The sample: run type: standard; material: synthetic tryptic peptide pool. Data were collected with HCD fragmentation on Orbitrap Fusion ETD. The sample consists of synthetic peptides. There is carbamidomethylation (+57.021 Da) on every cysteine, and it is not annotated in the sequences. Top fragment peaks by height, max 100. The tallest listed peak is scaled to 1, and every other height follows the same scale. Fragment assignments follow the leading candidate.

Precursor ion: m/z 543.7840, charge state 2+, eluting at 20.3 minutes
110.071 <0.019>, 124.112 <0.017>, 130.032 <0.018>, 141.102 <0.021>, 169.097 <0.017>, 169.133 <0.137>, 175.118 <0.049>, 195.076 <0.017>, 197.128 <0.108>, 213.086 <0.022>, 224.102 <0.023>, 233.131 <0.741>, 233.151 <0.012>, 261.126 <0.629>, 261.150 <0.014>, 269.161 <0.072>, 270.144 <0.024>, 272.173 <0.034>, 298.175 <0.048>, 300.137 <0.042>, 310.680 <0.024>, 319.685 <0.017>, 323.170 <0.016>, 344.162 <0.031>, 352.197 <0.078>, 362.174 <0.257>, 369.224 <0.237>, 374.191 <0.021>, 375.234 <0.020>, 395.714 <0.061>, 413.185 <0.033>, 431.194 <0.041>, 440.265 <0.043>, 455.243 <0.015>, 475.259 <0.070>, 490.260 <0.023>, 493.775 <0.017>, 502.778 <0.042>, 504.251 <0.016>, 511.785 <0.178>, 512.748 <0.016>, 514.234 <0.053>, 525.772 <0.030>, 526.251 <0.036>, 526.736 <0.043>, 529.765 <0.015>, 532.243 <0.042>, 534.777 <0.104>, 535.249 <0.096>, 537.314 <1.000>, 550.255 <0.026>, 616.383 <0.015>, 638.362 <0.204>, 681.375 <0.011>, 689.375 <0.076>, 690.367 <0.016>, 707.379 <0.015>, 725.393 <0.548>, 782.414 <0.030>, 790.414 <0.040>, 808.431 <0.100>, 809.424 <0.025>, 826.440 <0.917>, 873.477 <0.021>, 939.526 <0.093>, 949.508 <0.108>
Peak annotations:
- y1 +R, 175.118
- y2 +P, 272.173
- y3 +P, 369.224
- y4 +A, 440.265
- y5 +P, 537.314
- y5 2+, 269.161
- y6 +T, 638.362
- y6 2+, 319.685
- y7 +S, 725.393
- y8 +T, 826.440
- y9 +L, 939.526
- b2 +M(+15.99)L, 261.126
- b3 +T, 362.174
- b5 +ST, 550.255
- y3-NH3, 352.197
- y6-H2O 2+, 310.680
- y7-H2O, 707.379
- y8-H2O, 808.431
- b2-CH4SO, 197.128
- b3-CH4SO, 298.175
- b3-H2O, 344.162
- b4-H2O, 431.194
- b5-H2O, 532.243
- a2, 233.131
- parent-CH4SO 2+, 511.785
- parent-H2O 2+, 534.777
- internal-PA-CO, 141.102
- internal-PA, 169.097
- internal-TPA, 270.144
- y8-H2O isotope, 809.424
Call: M(+15.99)LTSTPAPPR
ID confidence: 99%
Modifications: oxidation on M1; Elemental formula: C46H79N13O15S; Mass error: -0.4 ppm; Share of listed intensity explained: 82%; Cleavages seen: 9 of 9; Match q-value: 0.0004; Observed mass: 1085.553 Da; Residues whose order the peaks leave open: none